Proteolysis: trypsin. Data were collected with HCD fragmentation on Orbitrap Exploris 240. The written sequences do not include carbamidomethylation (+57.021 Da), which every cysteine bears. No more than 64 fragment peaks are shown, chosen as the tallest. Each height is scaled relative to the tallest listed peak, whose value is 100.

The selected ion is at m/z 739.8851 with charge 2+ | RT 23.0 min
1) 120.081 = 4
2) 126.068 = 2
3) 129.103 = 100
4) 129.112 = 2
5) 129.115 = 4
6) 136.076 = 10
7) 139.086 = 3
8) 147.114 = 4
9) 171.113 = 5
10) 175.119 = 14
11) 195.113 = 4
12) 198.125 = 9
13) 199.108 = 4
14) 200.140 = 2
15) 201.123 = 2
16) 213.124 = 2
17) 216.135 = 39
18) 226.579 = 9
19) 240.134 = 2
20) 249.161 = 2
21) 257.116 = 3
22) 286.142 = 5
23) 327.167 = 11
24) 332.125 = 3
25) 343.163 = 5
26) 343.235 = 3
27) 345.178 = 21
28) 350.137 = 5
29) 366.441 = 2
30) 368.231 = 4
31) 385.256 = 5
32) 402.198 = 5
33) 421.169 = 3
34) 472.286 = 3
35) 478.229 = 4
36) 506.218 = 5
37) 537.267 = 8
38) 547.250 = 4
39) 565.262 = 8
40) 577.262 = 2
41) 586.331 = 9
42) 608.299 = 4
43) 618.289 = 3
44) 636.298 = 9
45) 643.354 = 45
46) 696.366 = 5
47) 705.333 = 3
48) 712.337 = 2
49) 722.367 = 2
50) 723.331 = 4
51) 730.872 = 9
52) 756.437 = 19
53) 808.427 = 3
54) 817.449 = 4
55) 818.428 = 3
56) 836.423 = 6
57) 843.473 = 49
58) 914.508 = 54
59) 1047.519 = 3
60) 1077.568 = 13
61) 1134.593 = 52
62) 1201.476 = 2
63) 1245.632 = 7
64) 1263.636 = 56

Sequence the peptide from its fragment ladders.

The neutral mass is 1477.756 Da for the 2+ precursor at m/z 739.8851.

y series | from C-terminus | start H2O + H+ (19.018):
y1 175.119: +156.101 = R
y3 385.256: +210.137 = a gap that fits L/I + P (order open)
y4 472.286: +87.030 = S
y ion 586.331: +114.045 = a mass that would fit N, or G + G
y ion 643.354: +57.023 = G
y ion 756.437: +113.083 = L/I
y ion 843.473: +87.036 = S
y ion 914.508: +71.035 = A
y ion 1077.568: +163.060 = Y
y ion 1134.593: +57.025 = G
y ion 1263.636: +129.043 = E
From the final y ion to the full peptide (MH+): 215.13 = a gap that fits K + S (order open)

Take a proton (1.007) as the start and read the b series from the N-terminus:
b2 216.135: +215.128 = a gap that fits K + S (order open)
b3 345.178: +129.043 = E
b4 402.198: +57.020 = G
b5 565.262: +163.064 = Y
b6 636.298: +71.036 = A
b7 723.331: +87.033 = S
b8 836.423: +113.092 = L/I

These singly charged ions give only part of the sequence: (215.128 Da)EGYASLG(114.045 Da)S(210.137 Da)R. Mass does not tell L from I, so L stands for either.

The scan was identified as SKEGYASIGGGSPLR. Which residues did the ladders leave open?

SK weighs 215.127, for the gap of 215.128.
GG weighs 114.043, for the gap of 114.045.
PL weighs 210.137, for the gap of 210.137.
Whole peptide: calculated 1477.753 Da, measured 1477.756.

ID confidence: 99%
Ion assignments:
1263.636,y13
914.508,y10
1134.593,y12
843.473,y9
643.354,y7
216.135,b2
345.178,b3
756.437,y8
175.119,y1
1077.568,y11
327.167,b3-H2O
136.076,Y immonium
636.298,b6
198.125,b2-H2O
730.872,precursor-H2O++
586.331,y6
565.262,b5
537.267,a5
1245.632,y13-H2O
836.423,b8
696.366,y14++
402.198,b4
171.113,int IG
385.256,y3
350.137,int EGY
478.229,int KEGY
723.331,b7
199.108,b2-NH3
129.115,R immonium
368.231,y3-NH3
547.250,b5-H2O
421.169,int EGYA
332.125,int EGY-H2O
472.286,y4
618.289,b6-H2O
201.123,int SI